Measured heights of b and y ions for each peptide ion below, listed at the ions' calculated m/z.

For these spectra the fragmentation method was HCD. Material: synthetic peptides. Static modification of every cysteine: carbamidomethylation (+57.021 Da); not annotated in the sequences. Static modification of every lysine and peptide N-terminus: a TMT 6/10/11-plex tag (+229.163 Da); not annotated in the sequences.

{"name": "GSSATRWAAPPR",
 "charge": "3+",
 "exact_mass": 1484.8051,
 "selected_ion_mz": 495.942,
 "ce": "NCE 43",
 "mz": [175.1190, 185.1159, 256.1530, 272.1717, 287.1917, 369.2245, 374.2237, 395.2245, 427.2432, 440.2616, 461.2557, 477.7670, 488.2641, 511.2987, 513.2856, 523.7827, 532.2928, 556.8016, 559.3012, 600.3176, 607.8276, 633.3405, 656.3540, 697.3780, 789.4417, 1046.5581],
 "height": [98, 7, 7, 27, 9, 77, 19, 62, 3, 57, 54, 3, 21, 75, 5, 86, 54, 3, 100, 6, 5, 20, 9, 46, 2, 1],
 "ann": ["y1", "y3++", "y5++", "y2", "b1", "y3", "b2", "b6++", "y7++", "y4", "b3", "y8++", "b7++", "y5", "y9++", "b8++", "b4", "y10++", "b9++", "y11++", "b10++", "b5", "b11++", "y6", "b6", "b8"]}

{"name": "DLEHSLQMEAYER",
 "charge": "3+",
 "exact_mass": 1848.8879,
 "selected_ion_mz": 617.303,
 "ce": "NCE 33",
 "mz": [175.1190, 304.1616, 345.1971, 362.6950, 406.2110, 458.2812, 462.7531, 467.2249, 526.7823, 538.2620, 587.3238, 592.3026, 632.2930, 656.8239, 667.3046, 692.3424, 724.3827, 798.3451, 811.4147, 924.4988, 926.4036, 1039.4877, 1126.5198, 1263.5786],
 "height": [23, 4, 12, 80, 79, 12, 12, 8, 32, 27, 100, 1, 4, 4, 31, 5, 14, 54, 10, 4, 50, 24, 20, 1],
 "ann": ["y1", "y2", "b1", "b4++", "b5++", "b2", "b6++", "y3", "b7++", "y4", "b3", "b8++", "y10++", "b9++", "y5", "b10++", "b4", "y6", "b5", "b6", "y7", "y8", "y9", "y10"]}

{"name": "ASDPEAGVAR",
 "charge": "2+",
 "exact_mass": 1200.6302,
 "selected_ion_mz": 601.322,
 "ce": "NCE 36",
 "mz": [175.1190, 246.1561, 301.2073, 388.2393, 402.2459, 473.2831, 503.2663, 600.3190, 699.3784, 729.3616, 800.3987, 814.4053, 857.4202, 901.4374, 956.4886, 1027.5258],
 "height": [13, 2, 6, 3, 1, 17, 73, 2, 100, 9, 3, 1, 14, 4, 6, 4],
 "ann": ["y1", "y2", "b1", "b2", "y4", "y5", "b3", "b4", "y7", "b5", "b6", "y8", "b7", "y9", "b8", "b9"]}

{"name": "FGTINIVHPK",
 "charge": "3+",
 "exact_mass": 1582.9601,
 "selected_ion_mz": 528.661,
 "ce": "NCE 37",
 "mz": [237.1679, 305.6974, 376.2757, 377.2386, 434.2601, 473.3285, 535.3077, 610.3874, 648.3918, 709.4558, 762.4348, 875.5188, 974.5872],
 "height": [3, 8, 18, 2, 2, 100, 15, 11, 14, 3, 53, 24, 12],
 "ann": ["y2++", "y3++", "y1", "b1", "b2", "y2", "b3", "y3", "b4", "y4", "b5", "b6", "b7"]}

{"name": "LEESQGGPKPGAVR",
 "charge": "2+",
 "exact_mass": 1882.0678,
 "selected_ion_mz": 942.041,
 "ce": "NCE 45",
 "mz": [175.1190, 274.1874, 343.2543, 345.2245, 402.2459, 472.2969, 477.3083, 499.2987, 601.3395, 688.3715, 692.8954, 706.3964, 769.9326, 816.4301, 873.4515, 930.4730, 953.6094, 1010.6309, 1027.5258, 1067.6523, 1195.7108, 1282.7429, 1411.7855, 1540.8281],
 "height": [100, 10, 85, 6, 7, 94, 5, 78, 62, 27, 12, 4, 8, 25, 27, 35, 19, 20, 9, 33, 12, 39, 16, 10],
 "ann": ["y1", "y2", "b1", "y3", "y4", "b2", "y7++", "y5", "b3", "b4", "b9++", "y12++", "b11++", "b5", "b6", "b7", "y7", "y8", "b8", "y9", "y10", "y11", "y12", "y13"]}

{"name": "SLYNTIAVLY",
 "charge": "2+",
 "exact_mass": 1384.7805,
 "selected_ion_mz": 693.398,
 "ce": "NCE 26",
 "mz": [182.0812, 295.1652, 394.2336, 465.2708, 593.3496, 707.3926, 808.4402, 921.5243, 992.5614, 1091.6299, 1204.7139],
 "height": [6, 31, 3, 1, 3, 8, 47, 24, 100, 65, 3],
 "ann": ["y1", "y2", "y3", "y4", "b3", "b4", "b5", "b6", "b7", "b8", "b9"]}